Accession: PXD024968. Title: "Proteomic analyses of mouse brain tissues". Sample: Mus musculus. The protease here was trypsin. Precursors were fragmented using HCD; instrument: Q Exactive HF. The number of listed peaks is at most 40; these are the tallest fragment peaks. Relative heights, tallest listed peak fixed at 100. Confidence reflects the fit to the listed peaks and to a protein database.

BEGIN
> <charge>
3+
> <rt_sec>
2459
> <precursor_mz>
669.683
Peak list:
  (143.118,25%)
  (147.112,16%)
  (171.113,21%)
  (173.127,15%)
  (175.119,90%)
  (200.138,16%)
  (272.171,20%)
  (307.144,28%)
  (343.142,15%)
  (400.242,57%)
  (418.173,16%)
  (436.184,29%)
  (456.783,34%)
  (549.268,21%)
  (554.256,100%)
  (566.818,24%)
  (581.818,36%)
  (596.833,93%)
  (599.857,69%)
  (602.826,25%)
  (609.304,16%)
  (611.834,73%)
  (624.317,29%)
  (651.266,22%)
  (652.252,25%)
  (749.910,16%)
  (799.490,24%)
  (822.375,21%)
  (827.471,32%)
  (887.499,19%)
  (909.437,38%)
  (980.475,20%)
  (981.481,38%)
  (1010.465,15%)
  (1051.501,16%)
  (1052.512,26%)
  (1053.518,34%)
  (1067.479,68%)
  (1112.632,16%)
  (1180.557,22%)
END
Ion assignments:
- 147.112: y1 +K
- 307.144: y2 +C[Carbamidomethyl]
- 436.184: y3 +E
- 549.268: y4 +L
- 822.375: y6 +C[Carbamidomethyl]I
- 1010.465: y8 +TS
- 1067.479: y9 +G
- 1180.557: y10 +L
- 827.471: b8
- 418.173: y3-H2O
Putative peptide: RLKDTGGVLGTSC[Carbamidomethyl]ILEC[Carbamidomethyl]K
Confidence in the match: fairly confident
Not ruled out: none
PTMs: carbamidomethylation on C13 and carbamidomethylation on C17
Calculated monoisotopic mass: 2006.0289 Da
Cleavages seen: 8 of 17
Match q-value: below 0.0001
Protein: Titin (Ttn, A2ASS6)
Protein positions: 6693-6710
Species: Mus musculus
Stretches of unproven order: R1-V8, T11-S12, C13-I14